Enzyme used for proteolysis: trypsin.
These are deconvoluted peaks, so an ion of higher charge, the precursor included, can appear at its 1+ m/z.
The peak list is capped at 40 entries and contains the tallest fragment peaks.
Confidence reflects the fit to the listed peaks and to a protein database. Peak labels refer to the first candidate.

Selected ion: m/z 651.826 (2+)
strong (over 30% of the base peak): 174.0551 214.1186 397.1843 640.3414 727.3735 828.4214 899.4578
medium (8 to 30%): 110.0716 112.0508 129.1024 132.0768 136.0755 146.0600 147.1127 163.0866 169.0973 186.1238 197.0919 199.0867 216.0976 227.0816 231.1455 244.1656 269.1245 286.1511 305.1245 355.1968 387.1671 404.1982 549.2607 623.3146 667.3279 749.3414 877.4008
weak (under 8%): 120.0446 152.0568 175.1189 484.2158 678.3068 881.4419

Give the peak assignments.
147.1127	y1 +K
244.1656	y2 +P
640.3414	y6
727.3735	y7 +S
828.4214	y8 +T
899.4578	y9 +A
214.1186	b2 +VN
129.1024	y1-H2O
355.1968	y3-NH3
623.3146	y6-NH3
881.4419	y9-H2O
197.0919	b2-NH3
387.1671	b3-NH3
186.1238	a2
269.1245	PGN internal
305.1245	NW(+3.99) internal
397.1843	PGNQ internal

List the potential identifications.
VNW(+3.99)ATSPGNQPK
Posterior probability: 90%

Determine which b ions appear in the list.
b2.

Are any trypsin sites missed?
Zero missed sites.

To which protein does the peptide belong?
Nucleolysin TIAR isoform X1 (LOC118275423, A0A2H1WI71, Spodoptera frugiperda), residues 78 to 89; number of other genes with the same peptide: 2.